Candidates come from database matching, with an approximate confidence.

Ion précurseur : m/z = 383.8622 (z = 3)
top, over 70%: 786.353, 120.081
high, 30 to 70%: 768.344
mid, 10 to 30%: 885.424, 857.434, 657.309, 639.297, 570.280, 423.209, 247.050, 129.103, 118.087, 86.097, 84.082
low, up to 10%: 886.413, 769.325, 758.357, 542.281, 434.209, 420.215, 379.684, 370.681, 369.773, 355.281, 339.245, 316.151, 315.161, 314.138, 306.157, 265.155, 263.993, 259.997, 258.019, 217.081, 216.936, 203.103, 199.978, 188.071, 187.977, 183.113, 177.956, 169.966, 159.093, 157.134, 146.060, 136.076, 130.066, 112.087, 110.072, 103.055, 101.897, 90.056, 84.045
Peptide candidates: {"REHFSEVFV": "99%"}
Mods: none; Chemical formula: C53H76N14O15; Bonds covered: 6 of 8; Protein match: 5'-3' exoribonuclease 1 (XRN1, Q8IZH2); Residues: 348-356; Taxon: Homo sapiens; Neutral mass: 1148.565 Da; Order taken from the database: R1-H3
Interpreted peaks:
118.087 y1
265.155 y2
423.209 b3
570.280 b4
657.309 b5
786.353 b6
885.424 b7
203.103 b3-H2O++
639.297 b5-H2O
768.344 b6-H2O
769.325 b6-NH3
434.209 b7-H2O++
542.281 a4
758.357 a6
217.081 int. SE
316.151 int. SEV
84.045 Imm-E-H2O
110.072 Imm-H
112.087 Imm-R-NH3
120.081 Imm-F

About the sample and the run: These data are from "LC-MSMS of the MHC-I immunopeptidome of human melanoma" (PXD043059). Organism of origin: Homo sapiens. Conditions of this sample: extract: MHC class I immunoprecipitated peptides. A protease was not used on the sample before the peptides were measured. Mass spectrometer: orbitrap.